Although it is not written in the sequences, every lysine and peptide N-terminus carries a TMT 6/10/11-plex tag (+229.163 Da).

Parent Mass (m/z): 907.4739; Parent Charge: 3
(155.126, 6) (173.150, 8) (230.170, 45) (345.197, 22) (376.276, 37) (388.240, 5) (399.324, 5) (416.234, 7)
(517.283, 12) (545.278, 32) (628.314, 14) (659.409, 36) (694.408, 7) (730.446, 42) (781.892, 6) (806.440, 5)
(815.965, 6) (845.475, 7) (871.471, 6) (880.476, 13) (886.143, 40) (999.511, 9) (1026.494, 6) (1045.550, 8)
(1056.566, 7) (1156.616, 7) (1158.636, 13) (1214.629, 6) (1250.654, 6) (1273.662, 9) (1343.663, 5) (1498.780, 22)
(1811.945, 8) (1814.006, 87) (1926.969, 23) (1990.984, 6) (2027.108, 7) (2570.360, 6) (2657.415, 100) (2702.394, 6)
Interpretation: DAEM[Oxidation]PATEKDLAEDAPWK (prob. 99%)
Modifications: oxidation on M4; Monoisotopic mass: 2719.3983 Da; Mass error: +0.6 ppm; Bonds covered: 11 of 17; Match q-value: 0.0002; From protein: Filamin A (FLNA, A0A8C0TBZ3); Position in protein: 25-42; Observed mass: 2719.400 Da; Order not shown by the fragments: M4-E8, A12-E13, P16-W17
Assignments: 230.170 (whole tag); 345.197 (b1); 376.276 (y1); 388.240 (a2); 416.234 (b2); 517.283 (a3); 545.278 (b3); 628.314 (b4-CH4SO); 659.409 (y3); 730.446 (y4); 781.892 (b10^2); 815.965 (y10^2); 845.475 (y5); 871.471 (PATEKD internal); 886.143 (prec-CH4SO^3); 1026.494 (b8-CH4SO); 1045.550 (y7); 1158.636 (y8); 1273.662 (y9); 1498.780 (b10-CH4SO); 1811.945 (b13-CH4SO); 1926.969 (b14-CH4SO); 1990.984 (b14)

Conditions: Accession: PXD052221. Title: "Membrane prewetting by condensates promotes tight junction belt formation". Material from Canis lupus familiaris was analysed. Experimental condition: strain: MDCK-II. Digestion protease: trypsin. The data come from Orbitrap Fusion Lumos.